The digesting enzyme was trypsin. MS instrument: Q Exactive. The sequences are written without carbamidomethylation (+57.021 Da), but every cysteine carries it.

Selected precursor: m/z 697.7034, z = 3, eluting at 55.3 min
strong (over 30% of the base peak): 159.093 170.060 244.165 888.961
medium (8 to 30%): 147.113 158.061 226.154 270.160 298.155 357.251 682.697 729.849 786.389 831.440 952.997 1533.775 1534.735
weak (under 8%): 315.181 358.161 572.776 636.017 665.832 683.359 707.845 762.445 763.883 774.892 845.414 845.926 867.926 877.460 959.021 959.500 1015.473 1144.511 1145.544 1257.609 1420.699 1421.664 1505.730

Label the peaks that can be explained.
{"147.113": "y1+", "159.093": "immonium W", "226.154": "y2-H2O+", "244.165": "y2+", "298.155": "b2-NH3+", "315.181": "b2+", "357.251": "y3+", "358.161": "int. IDE", "729.849": "b12++", "762.445": "y6+", "786.389": "b13++", "831.440": "y14++", "867.926": "b14++", "877.460": "y7+", "888.961": "y15++", "952.997": "y16++"}

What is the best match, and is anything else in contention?
WKDSLRPSMIDELYLPK
P(correct): 0.99

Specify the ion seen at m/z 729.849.
That's b12++ at m/z 729.849, in other words the first 12 residues (WKDSLRPSMIDE), charge 2+.

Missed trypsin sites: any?
Missed cleavages: 1; C-terminal to K2.

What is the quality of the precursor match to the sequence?
Since the calculated m/z is 697.7030, the error works out to +0.6 ppm.